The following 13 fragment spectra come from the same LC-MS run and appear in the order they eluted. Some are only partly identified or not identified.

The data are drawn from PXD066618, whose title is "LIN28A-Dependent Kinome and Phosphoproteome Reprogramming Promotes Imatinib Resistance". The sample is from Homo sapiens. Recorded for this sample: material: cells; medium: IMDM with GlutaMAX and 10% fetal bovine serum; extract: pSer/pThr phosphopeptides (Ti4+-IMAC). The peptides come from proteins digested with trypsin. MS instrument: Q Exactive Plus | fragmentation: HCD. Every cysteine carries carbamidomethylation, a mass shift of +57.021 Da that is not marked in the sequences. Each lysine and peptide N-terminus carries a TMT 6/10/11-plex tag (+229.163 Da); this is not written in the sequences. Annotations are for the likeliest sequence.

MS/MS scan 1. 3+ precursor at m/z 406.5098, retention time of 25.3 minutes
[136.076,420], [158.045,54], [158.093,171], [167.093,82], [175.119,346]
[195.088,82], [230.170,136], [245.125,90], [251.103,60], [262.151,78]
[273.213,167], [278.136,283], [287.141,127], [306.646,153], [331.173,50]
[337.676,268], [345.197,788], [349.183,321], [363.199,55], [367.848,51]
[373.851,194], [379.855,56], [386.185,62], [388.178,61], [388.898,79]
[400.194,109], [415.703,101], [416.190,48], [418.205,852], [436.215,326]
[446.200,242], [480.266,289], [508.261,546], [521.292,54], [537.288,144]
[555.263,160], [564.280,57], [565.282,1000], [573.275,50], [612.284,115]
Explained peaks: 175.119 (y1), 262.151 (y2), 349.183 (y3), 345.197 (b1), 508.261 (b2), 565.282 (b3), 158.093 (y1-NH3), 245.125 (y2-NH3), 331.173 (y3-H2O), 418.205 (y4-H3PO4), 555.263 (y5-H3PO4), 278.136 (y5-H3PO4^2), 612.284 (y6-H3PO4), 306.646 (y6-H3PO4^2), 388.178 (y7-H3PO4^2), 386.185 (b5-H3PO4^2), 480.266 (a2), 537.288 (a3), 373.851 (prec-H3PO4^3), 167.093 (int. GH-CO), 195.088 (int. GH), 136.076 (imm Y), 230.170 (whole tag)
Rank 1: DYGHS(ph)SSR
Conf.: high
Mass error: -0.1 ppm; Explained intensity: 77%; Backbone bonds with an ion: 6 of 7; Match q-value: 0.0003; Neutral mass: 1216.508 Da

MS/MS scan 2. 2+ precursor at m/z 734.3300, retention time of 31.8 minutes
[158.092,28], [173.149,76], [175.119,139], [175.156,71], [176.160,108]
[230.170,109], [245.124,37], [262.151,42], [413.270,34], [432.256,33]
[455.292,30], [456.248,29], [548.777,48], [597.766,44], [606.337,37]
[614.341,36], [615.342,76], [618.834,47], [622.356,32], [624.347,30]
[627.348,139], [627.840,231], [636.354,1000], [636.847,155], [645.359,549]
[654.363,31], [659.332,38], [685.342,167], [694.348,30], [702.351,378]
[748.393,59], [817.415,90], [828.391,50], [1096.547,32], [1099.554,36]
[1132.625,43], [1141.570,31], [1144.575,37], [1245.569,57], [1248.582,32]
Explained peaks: 175.119 (y1), 262.151 (y2), 432.256 (y4), 748.393 (y7), 158.092 (y1-NH3), 245.124 (y2-NH3), 817.415 (y8-H3PO4), 455.292 (b2-H3PO4), 685.342 (prec-H3PO4^2), 230.170 (whole tag)
Rank 1: S(ph)RS(ph)TNTAVSR
Conf.: medium
Neutral mass: 1466.645 Da

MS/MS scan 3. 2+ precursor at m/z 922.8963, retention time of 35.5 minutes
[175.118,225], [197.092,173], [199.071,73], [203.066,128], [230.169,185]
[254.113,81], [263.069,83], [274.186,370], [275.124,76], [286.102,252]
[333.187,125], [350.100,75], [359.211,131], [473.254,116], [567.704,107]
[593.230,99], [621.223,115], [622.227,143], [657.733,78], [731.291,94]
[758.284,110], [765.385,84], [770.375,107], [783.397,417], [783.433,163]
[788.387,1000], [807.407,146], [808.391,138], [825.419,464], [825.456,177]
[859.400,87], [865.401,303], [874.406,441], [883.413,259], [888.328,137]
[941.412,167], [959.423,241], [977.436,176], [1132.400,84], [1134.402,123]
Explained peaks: 175.118 (y1), 333.187 (y3), 788.387 (y7), 359.211 (b1), 473.254 (b2), 770.375 (y7-H2O), 959.423 (b7-H3PO4), 230.169 (whole tag)
Rank 1: ENS(ph)SSQDPQTEGTR
Conf.: very low
Competing matches: ENSS(ph)SQDPQTEGTR - very low; ENSSS(ph)QDPQTEGTR - very low
Too few site-determining ions to place the modification firmly.
Neutral mass: 1843.778 Da

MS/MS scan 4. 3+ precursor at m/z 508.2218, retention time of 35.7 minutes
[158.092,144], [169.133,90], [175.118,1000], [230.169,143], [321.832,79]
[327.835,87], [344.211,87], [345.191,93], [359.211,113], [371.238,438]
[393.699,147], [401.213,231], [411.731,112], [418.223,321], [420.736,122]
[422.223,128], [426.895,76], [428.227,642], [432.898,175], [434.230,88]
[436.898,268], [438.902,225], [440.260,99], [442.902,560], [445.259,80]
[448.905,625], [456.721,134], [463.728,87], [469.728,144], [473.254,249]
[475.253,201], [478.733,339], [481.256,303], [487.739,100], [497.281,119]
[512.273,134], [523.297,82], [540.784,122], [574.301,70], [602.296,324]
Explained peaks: 175.118 (y1), 371.238 (y3), 359.211 (b1), 158.092 (y1-NH3), 440.260 (y4-H3PO4), 428.227 (b2-H3PO4), 393.699 (b5-H3PO4^2), 230.169 (whole tag)
Rank 1: ES(ph)SRDTS(ph)PVR
Conf.: low
Competing matches: ESS(ph)RDTS(ph)PVR - very low; ESSRDT(ph)S(ph)PVR - very low
Too few site-determining ions to place the modification firmly.
Neutral mass: 1521.644 Da

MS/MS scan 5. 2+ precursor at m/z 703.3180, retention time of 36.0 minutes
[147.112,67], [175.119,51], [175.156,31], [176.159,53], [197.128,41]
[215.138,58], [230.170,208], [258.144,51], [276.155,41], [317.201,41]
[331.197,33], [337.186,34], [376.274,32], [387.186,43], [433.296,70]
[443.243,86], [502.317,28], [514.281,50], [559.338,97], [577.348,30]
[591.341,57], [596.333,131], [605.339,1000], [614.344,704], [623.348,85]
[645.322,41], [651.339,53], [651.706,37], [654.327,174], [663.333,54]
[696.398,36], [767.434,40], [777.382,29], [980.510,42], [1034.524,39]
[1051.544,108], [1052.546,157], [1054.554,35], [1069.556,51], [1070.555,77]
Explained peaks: 376.274 (y1), 433.296 (y2), 317.201 (b1), 502.317 (y3-H3PO4), 559.338 (y4-H3PO4), 696.398 (y5-H3PO4), 767.434 (y6-H3PO4), 443.243 (b3-H3PO4), 514.281 (b4-H3PO4), 651.339 (b5-H3PO4), 654.327 (prec-H3PO4^2), 230.170 (whole tag)
Rank 1: SGS(ph)AHGS(ph)GK
Conf.: fairly high
Competing matches: S(ph)GSAHGS(ph)GK - very low
Too few site-determining ions to place the modification firmly.
Mass error: +0.6 ppm; Explained intensity: 22%; Backbone bonds with an ion: 3 of 8; Neutral mass: 1404.621 Da

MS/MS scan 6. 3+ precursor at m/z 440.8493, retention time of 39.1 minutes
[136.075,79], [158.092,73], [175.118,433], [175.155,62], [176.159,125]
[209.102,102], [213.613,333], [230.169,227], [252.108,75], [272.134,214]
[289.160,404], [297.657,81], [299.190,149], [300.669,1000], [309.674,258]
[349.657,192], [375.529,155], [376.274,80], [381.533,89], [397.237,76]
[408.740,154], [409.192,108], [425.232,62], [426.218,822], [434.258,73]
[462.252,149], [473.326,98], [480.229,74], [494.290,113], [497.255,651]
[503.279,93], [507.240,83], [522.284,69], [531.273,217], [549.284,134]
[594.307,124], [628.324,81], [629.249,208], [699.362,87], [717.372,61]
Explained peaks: 175.118 (y1), 289.160 (y2), 426.218 (y3), 213.613 (y3^2), 497.255 (y4), 594.307 (y5), 297.657 (y5^2), 158.092 (y1-NH3), 272.134 (y2-NH3), 409.192 (y3-NH3), 480.229 (y4-NH3), 462.252 (b2-H3PO4), 629.249 (b3-H3PO4), 209.102 (int. AH), 252.108 (int. HN), 136.075 (imm Y), 230.169 (whole tag)
Rank 1: S(ph)YS(ph)PAHNR
Conf.: fairly high
Mass error: -0.2 ppm; Explained intensity: 54%; Backbone bonds with an ion: 5 of 7; Neutral mass: 1319.526 Da

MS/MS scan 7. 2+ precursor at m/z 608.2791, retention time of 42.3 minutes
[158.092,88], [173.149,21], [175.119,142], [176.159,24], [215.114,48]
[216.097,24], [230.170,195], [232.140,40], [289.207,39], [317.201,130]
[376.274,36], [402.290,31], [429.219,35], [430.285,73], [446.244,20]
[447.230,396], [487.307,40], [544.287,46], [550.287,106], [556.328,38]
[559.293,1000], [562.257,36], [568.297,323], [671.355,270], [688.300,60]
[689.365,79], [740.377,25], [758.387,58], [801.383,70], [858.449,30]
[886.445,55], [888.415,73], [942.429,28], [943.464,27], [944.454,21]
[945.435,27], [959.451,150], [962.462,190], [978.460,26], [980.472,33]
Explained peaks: 175.119 (y1), 232.140 (y2), 447.230 (y4), 562.257 (y5), 317.201 (b1), 430.285 (b2), 487.307 (b3), 158.092 (y1-NH3), 215.114 (y2-NH3), 429.219 (y4-H2O), 688.300 (y7-H3PO4), 801.383 (y8-H3PO4), 556.328 (b4-H3PO4), 671.355 (b5-H3PO4), 758.387 (b6-H3PO4), 886.445 (b7-H3PO4), 943.464 (b8-H3PO4), 289.207 (a1), 402.290 (a2), 559.293 (prec-H3PO4^2), 216.097 (int. SQ), 230.170 (whole tag)
Rank 1: SIGS(ph)DSQGR
Conf.: fairly high
Mass error: -4.8 ppm; Explained intensity: 70%; Backbone bonds with an ion: 7 of 8; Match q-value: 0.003; Neutral mass: 1214.544 Da

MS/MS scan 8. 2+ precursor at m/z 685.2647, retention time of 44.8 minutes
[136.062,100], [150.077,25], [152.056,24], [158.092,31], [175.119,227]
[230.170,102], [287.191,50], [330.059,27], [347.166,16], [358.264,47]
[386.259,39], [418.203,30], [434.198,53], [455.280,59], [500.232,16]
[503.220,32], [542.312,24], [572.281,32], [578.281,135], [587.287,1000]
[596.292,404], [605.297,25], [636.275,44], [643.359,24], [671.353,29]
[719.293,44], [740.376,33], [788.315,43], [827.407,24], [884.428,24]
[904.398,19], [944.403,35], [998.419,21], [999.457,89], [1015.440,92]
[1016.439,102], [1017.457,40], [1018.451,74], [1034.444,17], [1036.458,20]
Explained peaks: 175.119 (y1), 347.166 (y3), 434.198 (y4), 287.191 (b1), 386.259 (b2), 158.092 (y1-NH3), 503.220 (y5-H3PO4), 719.293 (y7-H3PO4), 455.280 (b3-H3PO4), 542.312 (b4-H3PO4), 671.353 (b5-H3PO4), 358.264 (a2), 636.275 (prec-H3PO4^2), 230.170 (whole tag)
Rank 1: GVS(ph)SES(ph)SGDR
Conf.: fairly high
Mass error: -1.0 ppm; Explained intensity: 24%; Backbone bonds with an ion: 5 of 9; Neutral mass: 1368.515 Da

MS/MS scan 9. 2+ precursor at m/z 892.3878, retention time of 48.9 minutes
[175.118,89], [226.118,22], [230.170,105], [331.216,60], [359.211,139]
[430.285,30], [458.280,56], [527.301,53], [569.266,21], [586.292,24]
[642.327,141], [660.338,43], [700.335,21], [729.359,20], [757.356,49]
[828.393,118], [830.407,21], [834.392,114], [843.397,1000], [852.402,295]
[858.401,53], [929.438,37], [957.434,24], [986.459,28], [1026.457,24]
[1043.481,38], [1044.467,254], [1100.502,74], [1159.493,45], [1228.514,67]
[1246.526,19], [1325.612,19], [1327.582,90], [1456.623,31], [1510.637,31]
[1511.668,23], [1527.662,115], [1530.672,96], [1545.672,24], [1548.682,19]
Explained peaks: 175.118 (y1), 586.292 (y5), 700.335 (y7), 757.356 (y8), 828.393 (y9), 957.434 (y10), 1044.467 (y11), 1159.493 (y12), 359.211 (b1), 458.280 (b2), 569.266 (y5-NH3), 1026.457 (y11-H2O), 1228.514 (y13-H3PO4), 1327.582 (y14-H3PO4), 527.301 (b3-H3PO4), 642.327 (b4-H3PO4), 729.359 (b5-H3PO4), 858.401 (b6-H3PO4), 929.438 (b7-H3PO4), 986.459 (b8-H3PO4), 1043.481 (b9-H3PO4), 1100.502 (b10-H3PO4), 1325.612 (b12-H3PO4), 1511.668 (b14-H3PO4), 331.216 (a1), 430.285 (a2), 843.397 (prec-H3PO4^2), 226.118 (int. PQ), 230.170 (whole tag)
Rank 1: EVS(ph)DSEAGGGPQGER
Conf.: high
Mass error: -0.8 ppm; Explained intensity: 77%; Backbone bonds with an ion: 10 of 14; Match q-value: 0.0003; Neutral mass: 1782.761 Da

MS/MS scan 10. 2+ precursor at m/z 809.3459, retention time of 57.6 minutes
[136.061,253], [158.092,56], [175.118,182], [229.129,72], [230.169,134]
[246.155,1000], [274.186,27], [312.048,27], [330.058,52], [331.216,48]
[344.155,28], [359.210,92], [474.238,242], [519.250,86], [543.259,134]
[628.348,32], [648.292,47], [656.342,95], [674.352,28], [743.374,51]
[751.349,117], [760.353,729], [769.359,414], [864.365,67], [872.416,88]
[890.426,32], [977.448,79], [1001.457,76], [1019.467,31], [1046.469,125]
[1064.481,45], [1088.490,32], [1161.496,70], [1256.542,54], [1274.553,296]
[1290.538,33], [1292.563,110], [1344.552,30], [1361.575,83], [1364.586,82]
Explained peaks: 175.118 (y1), 246.155 (y2), 519.250 (y5), 648.292 (y6), 864.365 (y8), 977.448 (y9), 359.210 (b1), 474.238 (b2), 158.092 (y1-NH3), 229.129 (y2-NH3), 344.155 (y3-NH3), 1046.469 (y10-H3PO4), 1161.496 (y11-H3PO4), 543.259 (b3-H3PO4), 656.342 (b4-H3PO4), 743.374 (b5-H3PO4), 872.416 (b6-H3PO4), 1001.457 (b7-H3PO4), 1088.490 (b8-H3PO4), 1274.553 (b10-H3PO4), 331.216 (a1), 760.353 (prec-H3PO4^2), 230.169 (whole tag)
Rank 1: EDS(ph)LSEESADAR
Conf.: high
Mass error: +0.2 ppm; Explained intensity: 73%; Backbone bonds with an ion: 8 of 11; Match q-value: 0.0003; Neutral mass: 1616.677 Da

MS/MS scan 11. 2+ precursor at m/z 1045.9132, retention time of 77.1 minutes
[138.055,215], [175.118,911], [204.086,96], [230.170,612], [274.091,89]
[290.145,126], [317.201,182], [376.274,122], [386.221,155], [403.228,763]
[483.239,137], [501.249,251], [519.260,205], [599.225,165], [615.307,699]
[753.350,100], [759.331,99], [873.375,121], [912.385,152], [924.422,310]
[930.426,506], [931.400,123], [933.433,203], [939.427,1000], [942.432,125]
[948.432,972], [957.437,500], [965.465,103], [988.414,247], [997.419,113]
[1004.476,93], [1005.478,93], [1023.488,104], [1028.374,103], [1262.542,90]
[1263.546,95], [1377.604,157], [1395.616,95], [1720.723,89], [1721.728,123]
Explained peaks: 175.118 (y1), 290.145 (y2), 403.228 (y3), 615.307 (y5), 317.201 (b1), 599.225 (b3), 1028.374 (b7), 965.465 (y9-H3PO4), 483.239 (y9-H3PO4^2), 386.221 (b2-H3PO4), 501.249 (b3-H3PO4), 759.331 (b5-H3PO4), 873.375 (b6-H3PO4), 230.170 (whole tag)
Rank 1: SS(ph)DEENGPPSS(ph)PDLDR
Conf.: fairly high
Competing matches: SS(ph)DEENGPPS(ph)SPDLDR - very low
Too few site-determining ions to place the modification firmly.
Mass error: +1.8 ppm; Explained intensity: 42%; Backbone bonds with an ion: 7 of 15; Neutral mass: 2089.812 Da

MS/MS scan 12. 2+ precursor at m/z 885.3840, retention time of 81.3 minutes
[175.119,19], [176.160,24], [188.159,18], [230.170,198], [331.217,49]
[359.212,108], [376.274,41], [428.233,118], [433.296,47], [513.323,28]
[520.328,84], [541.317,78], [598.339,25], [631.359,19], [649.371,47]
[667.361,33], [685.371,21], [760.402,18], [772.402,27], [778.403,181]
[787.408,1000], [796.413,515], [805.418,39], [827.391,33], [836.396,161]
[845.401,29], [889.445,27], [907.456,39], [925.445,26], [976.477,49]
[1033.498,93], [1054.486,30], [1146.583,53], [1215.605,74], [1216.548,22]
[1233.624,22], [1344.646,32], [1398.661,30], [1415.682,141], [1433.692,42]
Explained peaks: 376.274 (y1), 433.296 (y2), 520.328 (y3), 649.371 (y4), 907.456 (y6), 359.212 (b1), 631.359 (y4-H2O), 760.402 (y5-H2O), 889.445 (y6-H2O), 976.477 (y7-H3PO4), 1033.498 (y8-H3PO4), 1146.583 (y9-H3PO4), 428.233 (b2-H3PO4), 541.317 (b3-H3PO4), 598.339 (b4-H3PO4), 331.217 (a1), 836.396 (prec-H3PO4^2), 230.170 (whole tag)
Rank 1: ES(ph)LGS(ph)EEESGK
Conf.: high
Mass error: -2.3 ppm; Explained intensity: 34%; Backbone bonds with an ion: 6 of 10; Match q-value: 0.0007; Neutral mass: 1768.753 Da

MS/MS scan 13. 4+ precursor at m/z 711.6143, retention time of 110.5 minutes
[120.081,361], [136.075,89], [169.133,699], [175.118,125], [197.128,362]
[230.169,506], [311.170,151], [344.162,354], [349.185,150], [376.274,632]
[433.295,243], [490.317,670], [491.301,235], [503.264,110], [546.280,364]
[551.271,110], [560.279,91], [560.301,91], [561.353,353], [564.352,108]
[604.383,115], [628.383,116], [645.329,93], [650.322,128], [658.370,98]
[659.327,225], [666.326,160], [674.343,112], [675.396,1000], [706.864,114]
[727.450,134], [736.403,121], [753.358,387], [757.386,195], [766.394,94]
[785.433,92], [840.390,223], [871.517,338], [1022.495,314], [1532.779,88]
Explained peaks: 376.274 (y1), 433.295 (y2), 490.317 (y3), 561.353 (y4), 675.396 (y5), 871.517 (y7), 503.264 (b3), 666.326 (b4), 753.358 (b5), 840.390 (b6), 1022.495 (b8-H3PO4), 169.133 (int. PV-CO), 197.128 (int. PV), 311.170 (int. PVN), 344.162 (int. PVM(ox)), 136.075 (imm Y), 230.169 (whole tag)
Rank 1: EGSYSSLS(ph)PPTLTPVM(ox)PVNAGGK
Conf.: fairly high
Mass error: +1.8 ppm; Explained intensity: 66%; Backbone bonds with an ion: 10 of 22; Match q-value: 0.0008; Neutral mass: 2842.428 Da